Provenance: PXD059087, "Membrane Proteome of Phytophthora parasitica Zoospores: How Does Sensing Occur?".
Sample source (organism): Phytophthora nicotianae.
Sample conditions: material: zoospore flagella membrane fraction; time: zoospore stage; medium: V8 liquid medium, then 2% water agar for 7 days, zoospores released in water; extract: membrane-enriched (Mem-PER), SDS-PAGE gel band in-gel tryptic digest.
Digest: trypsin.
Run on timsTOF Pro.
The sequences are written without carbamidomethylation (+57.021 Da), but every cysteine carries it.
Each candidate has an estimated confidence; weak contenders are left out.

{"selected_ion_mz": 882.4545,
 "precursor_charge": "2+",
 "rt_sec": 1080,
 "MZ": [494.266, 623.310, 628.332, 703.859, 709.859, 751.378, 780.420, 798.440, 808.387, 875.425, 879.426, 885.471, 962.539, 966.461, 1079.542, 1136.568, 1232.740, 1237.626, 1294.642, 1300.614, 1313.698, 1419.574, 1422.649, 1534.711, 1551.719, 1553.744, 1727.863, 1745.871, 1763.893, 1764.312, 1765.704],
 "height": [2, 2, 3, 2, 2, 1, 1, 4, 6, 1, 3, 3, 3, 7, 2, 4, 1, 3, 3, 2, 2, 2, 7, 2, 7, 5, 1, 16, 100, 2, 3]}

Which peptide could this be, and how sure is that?
LVEQGTGLSAGQESM[Oxidation]LK
Confidence in the match: confident

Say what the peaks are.
494.266 is y4, 623.310 is y5, 628.332 is b6, 751.378 is y6, 780.420 is b8-H2O, 798.440 is b8, 808.387 is y7, 879.426 is y8, 885.471 is b9, 966.461 is y9, 1079.542 is y10, 1136.568 is y11, 1237.626 is y12, 1294.642 is y13, 1534.711 is y15-NH3, 1763.893 is precursor

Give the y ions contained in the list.
y4, y5, y6, y7, y8, y9, y10, y11, y12 and y13.

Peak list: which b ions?
b6, b8 and b9.

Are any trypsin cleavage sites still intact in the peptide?
Missed cleavages: none.

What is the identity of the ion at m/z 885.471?
It is b9 at m/z 885.471: the first 9 residues (LVEQGTGLS), charge 1+.